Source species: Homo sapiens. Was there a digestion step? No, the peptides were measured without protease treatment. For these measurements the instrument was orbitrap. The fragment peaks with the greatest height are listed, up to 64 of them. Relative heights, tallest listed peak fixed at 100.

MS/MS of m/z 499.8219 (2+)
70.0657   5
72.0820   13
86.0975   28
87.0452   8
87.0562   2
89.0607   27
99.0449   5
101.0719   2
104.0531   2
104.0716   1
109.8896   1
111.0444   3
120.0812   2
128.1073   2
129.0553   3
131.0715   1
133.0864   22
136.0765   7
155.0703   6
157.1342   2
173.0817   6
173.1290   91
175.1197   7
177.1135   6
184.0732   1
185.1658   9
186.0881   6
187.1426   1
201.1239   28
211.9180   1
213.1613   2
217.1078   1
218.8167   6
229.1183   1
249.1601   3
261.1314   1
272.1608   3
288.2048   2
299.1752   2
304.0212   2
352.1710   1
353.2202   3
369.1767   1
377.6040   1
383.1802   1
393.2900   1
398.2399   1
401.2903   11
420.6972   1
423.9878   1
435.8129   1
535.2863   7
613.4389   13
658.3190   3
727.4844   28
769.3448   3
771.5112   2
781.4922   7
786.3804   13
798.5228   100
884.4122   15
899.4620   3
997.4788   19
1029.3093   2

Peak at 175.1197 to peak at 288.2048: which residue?
The separation is 113.0851, consistent with leucine or isoleucine (L/I) at residue mass 113.0841.

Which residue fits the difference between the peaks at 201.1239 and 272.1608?
The residue mass of alanine (A) is 71.0371, which matches the gap of 71.0369.

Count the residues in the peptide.
9 amino acid residues.

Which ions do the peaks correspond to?
| m/z | ion |
|---|---|
| 175.1197 | y1 +R |
| 288.2048 | y2 +L |
| 401.2903 | y3 +I |
| 613.4389 | y5 +LV |
| 727.4844 | y6 +N |
| 798.5228 | y7 +A |
| 201.1239 | b2 +SI |
| 272.1608 | b3 +A |
| 781.4922 | y7-NH3 |
| 369.1767 | b4-NH3 |
| 173.1290 | a2 |
| 185.1658 | LV-CO internal |
| 186.0881 | AN internal |
| 213.1613 | LV internal |
| 398.2399 | ANLV internal |
| 72.0820 | immonium V |
| 86.0975 | immonium L/I |
| 87.0562 | immonium N |

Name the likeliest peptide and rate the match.
- SIANLVILR | 0.99

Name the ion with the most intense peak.
Ion y7 is the peak at m/z 798.5228: the last 7 residues (ANLVILR), charge 1+.

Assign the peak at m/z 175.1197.
That's y1 at m/z 175.1197, in other words the last residue (R), charge 1+.

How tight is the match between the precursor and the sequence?
Calculation gives m/z 499.8215, hence an error of +0.8 ppm.